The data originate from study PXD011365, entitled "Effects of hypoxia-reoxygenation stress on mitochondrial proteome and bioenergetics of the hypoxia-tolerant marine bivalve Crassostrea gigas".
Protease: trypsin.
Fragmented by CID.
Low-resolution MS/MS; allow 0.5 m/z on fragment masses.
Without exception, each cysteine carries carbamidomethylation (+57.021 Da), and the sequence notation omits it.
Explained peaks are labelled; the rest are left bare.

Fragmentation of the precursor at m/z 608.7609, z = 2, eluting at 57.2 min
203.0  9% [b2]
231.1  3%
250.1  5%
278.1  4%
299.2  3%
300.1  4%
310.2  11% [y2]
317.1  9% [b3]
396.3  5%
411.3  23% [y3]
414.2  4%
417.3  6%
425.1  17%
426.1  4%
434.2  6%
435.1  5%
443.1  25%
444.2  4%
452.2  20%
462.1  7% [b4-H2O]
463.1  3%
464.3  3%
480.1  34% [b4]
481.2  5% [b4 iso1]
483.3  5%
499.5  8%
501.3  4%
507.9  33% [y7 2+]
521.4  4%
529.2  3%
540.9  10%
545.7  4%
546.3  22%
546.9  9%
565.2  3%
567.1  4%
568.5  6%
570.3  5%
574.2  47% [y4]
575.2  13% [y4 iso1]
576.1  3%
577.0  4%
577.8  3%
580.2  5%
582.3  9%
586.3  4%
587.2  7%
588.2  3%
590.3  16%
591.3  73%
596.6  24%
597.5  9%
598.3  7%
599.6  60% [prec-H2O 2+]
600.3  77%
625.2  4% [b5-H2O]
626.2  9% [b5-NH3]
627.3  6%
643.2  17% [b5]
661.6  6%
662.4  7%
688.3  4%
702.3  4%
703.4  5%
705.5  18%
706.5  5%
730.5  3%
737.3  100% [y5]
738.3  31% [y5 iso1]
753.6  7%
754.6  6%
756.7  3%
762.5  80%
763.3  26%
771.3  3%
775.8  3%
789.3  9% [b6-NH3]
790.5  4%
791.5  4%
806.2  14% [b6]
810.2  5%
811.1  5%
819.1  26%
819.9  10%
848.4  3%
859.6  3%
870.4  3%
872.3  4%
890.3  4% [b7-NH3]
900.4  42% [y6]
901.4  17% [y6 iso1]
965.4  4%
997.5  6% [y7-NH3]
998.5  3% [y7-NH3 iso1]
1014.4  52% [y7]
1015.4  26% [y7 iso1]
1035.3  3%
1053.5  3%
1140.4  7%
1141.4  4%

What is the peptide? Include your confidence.
1) SDNYYYTYK | almost certain